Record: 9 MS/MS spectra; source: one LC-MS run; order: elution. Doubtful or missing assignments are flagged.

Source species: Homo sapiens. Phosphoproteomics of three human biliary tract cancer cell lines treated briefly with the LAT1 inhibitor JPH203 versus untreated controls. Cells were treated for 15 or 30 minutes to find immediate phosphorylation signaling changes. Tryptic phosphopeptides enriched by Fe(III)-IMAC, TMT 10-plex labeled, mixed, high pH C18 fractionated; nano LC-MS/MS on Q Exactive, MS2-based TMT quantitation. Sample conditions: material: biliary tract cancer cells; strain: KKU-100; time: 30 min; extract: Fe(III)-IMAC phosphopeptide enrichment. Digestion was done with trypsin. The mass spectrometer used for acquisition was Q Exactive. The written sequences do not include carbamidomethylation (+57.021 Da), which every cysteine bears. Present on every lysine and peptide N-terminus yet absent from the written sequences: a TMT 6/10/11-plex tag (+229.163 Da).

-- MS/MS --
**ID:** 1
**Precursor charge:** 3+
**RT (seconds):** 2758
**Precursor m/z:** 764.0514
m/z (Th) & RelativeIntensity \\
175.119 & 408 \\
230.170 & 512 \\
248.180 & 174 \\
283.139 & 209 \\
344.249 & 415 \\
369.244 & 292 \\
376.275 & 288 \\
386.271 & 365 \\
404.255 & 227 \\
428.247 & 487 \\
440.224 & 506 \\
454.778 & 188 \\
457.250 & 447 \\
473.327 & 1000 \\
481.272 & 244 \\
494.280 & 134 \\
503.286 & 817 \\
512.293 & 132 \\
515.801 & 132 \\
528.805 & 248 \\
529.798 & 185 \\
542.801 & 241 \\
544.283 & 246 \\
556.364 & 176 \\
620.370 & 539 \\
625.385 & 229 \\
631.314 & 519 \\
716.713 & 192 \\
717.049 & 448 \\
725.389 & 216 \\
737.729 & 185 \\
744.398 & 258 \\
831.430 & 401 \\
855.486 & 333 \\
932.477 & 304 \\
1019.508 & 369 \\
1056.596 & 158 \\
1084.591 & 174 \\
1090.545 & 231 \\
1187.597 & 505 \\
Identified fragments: y1 +R 175.119; y4 +PGQ 457.250; y5 +S 544.283; y6 +S 631.314; y7 +L 744.398; y8 +S 831.430; y9 +T 932.477; y10 +S 1019.508; y11 +A 1090.545; y12 +P 1187.597; b1 +R 386.271; y4-NH3 440.224; b4-NH3 620.370; b8-H3PO4++ 503.286; internal-PGQ 283.139; intact tag 230.170
Match: RPPGPTTS[+79.9663]PASTSLSSPGQR
ID confidence: 0.80
Competing matches: RPPGPTT[+79.9663]SPASTSLSSPGQR [0.10]; RPPGPT[+79.9663]TSPASTSLSSPGQR [0.05]
The doubt is over which residue is modified.

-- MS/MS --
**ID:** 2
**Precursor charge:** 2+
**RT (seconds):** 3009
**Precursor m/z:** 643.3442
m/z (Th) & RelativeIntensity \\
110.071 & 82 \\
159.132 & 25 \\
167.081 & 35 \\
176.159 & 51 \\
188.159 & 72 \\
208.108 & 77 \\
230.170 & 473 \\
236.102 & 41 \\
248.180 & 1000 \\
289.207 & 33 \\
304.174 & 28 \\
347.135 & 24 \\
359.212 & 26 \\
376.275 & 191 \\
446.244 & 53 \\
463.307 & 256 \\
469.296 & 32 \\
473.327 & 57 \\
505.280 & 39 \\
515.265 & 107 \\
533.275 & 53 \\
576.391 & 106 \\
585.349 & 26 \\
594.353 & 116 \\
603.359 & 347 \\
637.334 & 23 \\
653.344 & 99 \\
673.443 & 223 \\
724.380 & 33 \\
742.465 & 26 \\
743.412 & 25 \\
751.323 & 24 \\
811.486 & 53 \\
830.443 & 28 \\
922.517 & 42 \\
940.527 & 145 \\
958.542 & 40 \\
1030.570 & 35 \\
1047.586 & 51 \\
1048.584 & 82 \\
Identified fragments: y1 +K 376.275; y2 +S 463.307; y4 +LP 673.443; b1 +E 359.212; b2 +S 446.244; y5-H3PO4 742.465; b3-H3PO4 515.265; p-H3PO4++ 594.353; intact tag 230.170
Match: ESS[+79.9663]LPSK
ID confidence: 0.80
Competing matches: ESSLPS[+79.9663]K [0.15]
The doubt is over which residue is modified.

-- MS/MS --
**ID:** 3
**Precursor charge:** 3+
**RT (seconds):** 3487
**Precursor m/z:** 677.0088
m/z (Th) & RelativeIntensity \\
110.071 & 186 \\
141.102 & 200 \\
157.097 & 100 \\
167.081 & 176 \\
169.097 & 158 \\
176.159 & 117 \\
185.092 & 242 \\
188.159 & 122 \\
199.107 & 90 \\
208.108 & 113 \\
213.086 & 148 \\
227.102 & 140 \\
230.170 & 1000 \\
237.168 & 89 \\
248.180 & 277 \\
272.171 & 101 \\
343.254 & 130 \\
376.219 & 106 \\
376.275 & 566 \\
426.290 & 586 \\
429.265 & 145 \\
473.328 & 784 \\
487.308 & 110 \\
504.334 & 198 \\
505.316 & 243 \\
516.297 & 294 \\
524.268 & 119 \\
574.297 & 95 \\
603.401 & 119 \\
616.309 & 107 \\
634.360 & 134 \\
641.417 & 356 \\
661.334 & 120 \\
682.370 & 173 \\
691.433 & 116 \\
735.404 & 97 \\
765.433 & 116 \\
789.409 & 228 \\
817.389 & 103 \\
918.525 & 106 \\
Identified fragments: y1 +K 376.275; y2 +E 505.316; y3 +E 634.360; y4 +T 735.404; b1 +L 343.254; b2 +T[+79.9663] 524.268; y2-H2O 487.308; b2-H3PO4 426.290; b5-H2O 789.409; intact tag 230.170
Match: LT[+79.9663]PVSPESSSTEEK
ID confidence: 0.90
Competing matches: n/a

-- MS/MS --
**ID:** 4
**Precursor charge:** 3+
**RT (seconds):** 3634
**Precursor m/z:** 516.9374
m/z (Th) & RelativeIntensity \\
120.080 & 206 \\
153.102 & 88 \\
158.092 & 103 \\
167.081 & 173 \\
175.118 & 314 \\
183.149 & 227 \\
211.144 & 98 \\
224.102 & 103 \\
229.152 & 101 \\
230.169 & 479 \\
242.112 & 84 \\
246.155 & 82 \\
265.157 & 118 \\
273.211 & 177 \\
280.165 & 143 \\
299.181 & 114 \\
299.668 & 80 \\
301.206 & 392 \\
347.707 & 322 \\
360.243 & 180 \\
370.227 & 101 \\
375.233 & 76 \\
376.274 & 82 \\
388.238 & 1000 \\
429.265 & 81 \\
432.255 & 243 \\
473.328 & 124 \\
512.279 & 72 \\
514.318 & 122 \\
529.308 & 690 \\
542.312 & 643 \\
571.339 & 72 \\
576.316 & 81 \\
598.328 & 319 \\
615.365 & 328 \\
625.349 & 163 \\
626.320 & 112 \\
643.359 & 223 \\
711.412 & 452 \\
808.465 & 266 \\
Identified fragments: y1 +R 175.118; y3 +SL 375.233; y4 +G 432.255; y5 +P 529.308; y5++ 265.157; b1 +A 301.206; b2 +S 388.238; b4 +PG 542.312; b5 +T 643.359; y1-NH3 158.092; y5-NH3 512.279; y6-H3PO4 598.328; y6-H3PO4++ 299.668; y7-H3PO4 711.412; y8-H3PO4 808.465; b2-H2O 370.227; b5-H2O 625.349; a1 273.211; a2 360.243; a4 514.318; a5 615.365; internal-PL-CO 183.149; internal-PL 211.144; internal-SPG-H2O 224.102; internal-SPG 242.112; intact tag 230.169
Match: ASPGTPLS[+79.9663]PGSLR
ID confidence: 0.99
Competing matches: n/a

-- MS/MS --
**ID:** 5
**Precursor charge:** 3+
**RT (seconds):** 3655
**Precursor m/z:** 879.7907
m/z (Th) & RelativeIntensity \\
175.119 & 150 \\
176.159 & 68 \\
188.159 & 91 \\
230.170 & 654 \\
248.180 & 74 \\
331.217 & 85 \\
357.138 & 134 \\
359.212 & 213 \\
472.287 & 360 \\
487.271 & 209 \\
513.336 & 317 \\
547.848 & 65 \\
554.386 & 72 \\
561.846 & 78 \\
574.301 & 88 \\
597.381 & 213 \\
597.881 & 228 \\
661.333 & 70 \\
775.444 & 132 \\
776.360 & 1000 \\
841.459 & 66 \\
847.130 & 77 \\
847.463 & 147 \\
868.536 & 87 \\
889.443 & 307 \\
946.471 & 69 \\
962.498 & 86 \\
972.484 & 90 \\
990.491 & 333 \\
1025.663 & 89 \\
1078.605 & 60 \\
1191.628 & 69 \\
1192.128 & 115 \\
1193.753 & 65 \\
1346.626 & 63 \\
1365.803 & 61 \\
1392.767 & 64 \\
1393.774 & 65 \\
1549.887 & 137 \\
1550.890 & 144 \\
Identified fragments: y1 +R 175.119; y4 +PLS 472.287; y7 +PVK 1025.663; y7++ 513.336; b1 +E 359.212; b2 +Q 487.271; b3 +S 574.301; b4 +S 661.333; b5 +D 776.360; b6 +L 889.443; b7 +T 990.491; b11 1346.626; y8-H3PO4++ 547.848; y9-H3PO4 1193.753; y9-H3PO4++ 597.381; y11-H3PO4 1365.803; y13-H3PO4 1549.887; y13-H3PO4++ 775.444; b7-H2O 972.484; a1 331.217; a7 962.498; p-H3PO4+++ 847.130; internal-PSGD 357.138; internal-PVK 554.386; intact tag 230.170; y9-H3PO4++ M+1 597.881; p-H3PO4+++ M+1 847.463; y13-H3PO4 M+1 1550.890
Match: EQSSDLTPSGDVS[+79.9663]PVKPLSR
ID confidence: 0.99
Competing matches: n/a

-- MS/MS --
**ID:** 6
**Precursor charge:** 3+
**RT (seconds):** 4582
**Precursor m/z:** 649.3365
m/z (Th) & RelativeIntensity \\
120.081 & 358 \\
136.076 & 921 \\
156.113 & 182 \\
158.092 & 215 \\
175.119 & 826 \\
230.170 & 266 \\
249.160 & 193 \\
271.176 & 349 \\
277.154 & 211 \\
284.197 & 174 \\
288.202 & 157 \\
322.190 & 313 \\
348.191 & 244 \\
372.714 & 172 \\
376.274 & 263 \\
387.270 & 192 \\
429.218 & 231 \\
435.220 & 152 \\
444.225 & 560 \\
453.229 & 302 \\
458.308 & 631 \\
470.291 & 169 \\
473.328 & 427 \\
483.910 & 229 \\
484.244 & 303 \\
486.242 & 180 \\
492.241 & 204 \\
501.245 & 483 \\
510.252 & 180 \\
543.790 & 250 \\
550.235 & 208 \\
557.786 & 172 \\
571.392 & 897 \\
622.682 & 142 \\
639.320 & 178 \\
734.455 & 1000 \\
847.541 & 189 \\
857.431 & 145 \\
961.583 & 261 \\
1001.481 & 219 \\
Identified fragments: y1 +R 175.119; y2 +L 288.202; y3 +V 387.270; y4 +A 458.308; y5 +L 571.392; y6 +Y 734.455; y7 +L 847.541; y8 +N 961.583; b7++ 550.235; y1-NH3 158.092; y2-NH3 271.176; b2-NH3 470.291; b4-H3PO4++ 322.190; b6-H3PO4++ 444.225; b7-H3PO4 1001.481; b7-H3PO4++ 501.245; b8-H3PO4++ 557.786; b9-H3PO4++ 639.320; internal-LY-CO 249.160; internal-LY 277.154; internal-LAV 284.197; internal-YLA 348.191; imm(Y) 136.076; intact tag 230.170
Match: RTSS[+79.9663]EDNLYLAVLR
ID confidence: 0.65
Competing matches: RTS[+79.9663]SEDNLYLAVLR [0.25]; RT[+79.9663]SSEDNLYLAVLR [0.05]
The doubt is over which residue is modified.

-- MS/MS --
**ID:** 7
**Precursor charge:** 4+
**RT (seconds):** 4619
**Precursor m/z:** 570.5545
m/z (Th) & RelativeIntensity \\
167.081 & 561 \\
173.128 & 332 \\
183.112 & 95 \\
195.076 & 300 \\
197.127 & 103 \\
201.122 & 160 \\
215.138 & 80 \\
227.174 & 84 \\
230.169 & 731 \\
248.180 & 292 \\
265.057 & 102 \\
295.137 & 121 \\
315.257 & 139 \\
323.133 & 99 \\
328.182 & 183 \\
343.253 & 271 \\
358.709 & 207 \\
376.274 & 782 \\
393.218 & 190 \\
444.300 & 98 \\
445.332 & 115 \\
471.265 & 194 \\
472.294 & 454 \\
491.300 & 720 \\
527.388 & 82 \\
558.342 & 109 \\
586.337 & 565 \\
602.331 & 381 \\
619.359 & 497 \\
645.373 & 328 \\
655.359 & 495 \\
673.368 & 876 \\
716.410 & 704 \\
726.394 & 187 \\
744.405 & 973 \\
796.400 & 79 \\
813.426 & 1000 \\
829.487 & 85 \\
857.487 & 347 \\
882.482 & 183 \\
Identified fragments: y1 +K 376.274; y2 +D 491.300; y3 +Q 619.359; y4 +P 716.410; y4++ 358.709; b1 +L 343.253; b2 +E 472.294; b3 +N 586.337; b4 +S 673.368; b5 +A 744.405; b6 +L 857.487; y3-NH3 602.331; y5-H3PO4++ 393.218; y6-H3PO4 882.482; b4-H2O 655.359; b5-H2O 726.394; a1 315.257; a2 444.300; a3 558.342; a4 645.373; internal-TV-CO 173.128; internal-TV-H2O 183.112; internal-LT-H2O 197.127; internal-TV 201.122; internal-LT 215.138; internal-LL 227.174; internal-PS[+79.9663] 265.057; intact tag 230.169
Match: LENSALLTVEPS[+79.9663]PQDK
ID confidence: 0.98
Competing matches: n/a

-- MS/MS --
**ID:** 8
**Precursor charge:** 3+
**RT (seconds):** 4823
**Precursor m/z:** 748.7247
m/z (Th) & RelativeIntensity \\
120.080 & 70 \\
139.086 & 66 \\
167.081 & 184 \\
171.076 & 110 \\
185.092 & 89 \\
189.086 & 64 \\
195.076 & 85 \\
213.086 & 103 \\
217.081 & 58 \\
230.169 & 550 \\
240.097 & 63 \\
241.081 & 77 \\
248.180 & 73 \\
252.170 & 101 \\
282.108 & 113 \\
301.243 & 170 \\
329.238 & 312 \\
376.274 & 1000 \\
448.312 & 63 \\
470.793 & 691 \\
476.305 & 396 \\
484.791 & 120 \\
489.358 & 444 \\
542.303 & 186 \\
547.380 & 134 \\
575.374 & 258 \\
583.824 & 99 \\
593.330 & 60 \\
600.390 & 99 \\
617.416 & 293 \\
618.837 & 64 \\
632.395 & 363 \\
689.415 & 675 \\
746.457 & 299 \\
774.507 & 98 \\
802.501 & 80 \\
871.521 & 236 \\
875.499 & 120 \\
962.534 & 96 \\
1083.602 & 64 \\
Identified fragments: y1 +K 376.274; y2 +I 489.358; y3 +Q 617.416; y4 +E 746.457; y5 +E 875.499; y6 +S 962.534; b1 +V 329.238; b2 +F 476.305; b3 +V 575.374; b4 +G 632.395; b5 +G 689.415; b6 +L 802.501; y3-NH3 600.390; b7-H3PO4 871.521; b9-H3PO4 1083.602; a1 301.243; a2 448.312; a3 547.380; a6 774.507; internal-TS-H2O 171.076; internal-PD-CO 185.092; internal-TS 189.086; internal-PD 213.086; internal-DT 217.081; imm(F) 120.080; intact tag 230.169
Match: VFVGGLS[+79.9663]PDTSEEQIK
ID confidence: 0.99
Competing matches: n/a

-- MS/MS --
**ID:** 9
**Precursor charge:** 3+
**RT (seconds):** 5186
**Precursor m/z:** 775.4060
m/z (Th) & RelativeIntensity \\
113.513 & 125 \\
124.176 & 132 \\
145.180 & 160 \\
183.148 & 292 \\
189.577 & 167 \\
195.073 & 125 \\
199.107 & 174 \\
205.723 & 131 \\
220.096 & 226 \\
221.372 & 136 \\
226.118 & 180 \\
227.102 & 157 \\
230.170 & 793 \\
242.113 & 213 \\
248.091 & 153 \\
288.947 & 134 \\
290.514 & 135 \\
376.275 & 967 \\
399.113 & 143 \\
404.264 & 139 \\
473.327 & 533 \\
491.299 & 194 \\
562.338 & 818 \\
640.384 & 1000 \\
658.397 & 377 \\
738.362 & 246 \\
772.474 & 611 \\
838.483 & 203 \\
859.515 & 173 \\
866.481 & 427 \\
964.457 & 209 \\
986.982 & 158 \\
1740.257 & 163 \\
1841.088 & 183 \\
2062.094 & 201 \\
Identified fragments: y1 +K 376.275; y2 +D 491.299; y3 +A 562.338; y5 +PL 772.474; y6 +S 859.515; b4 738.362; b6 +PE 964.457; y4-NH3 658.397; b4-H3PO4 640.384; b6-H3PO4 866.481; internal-PE-CO 199.107; internal-PE 227.102; intact tag 230.170
Match: LLS[+79.9663]DPELSATESPLADK
ID confidence: 0.90
Competing matches: n/a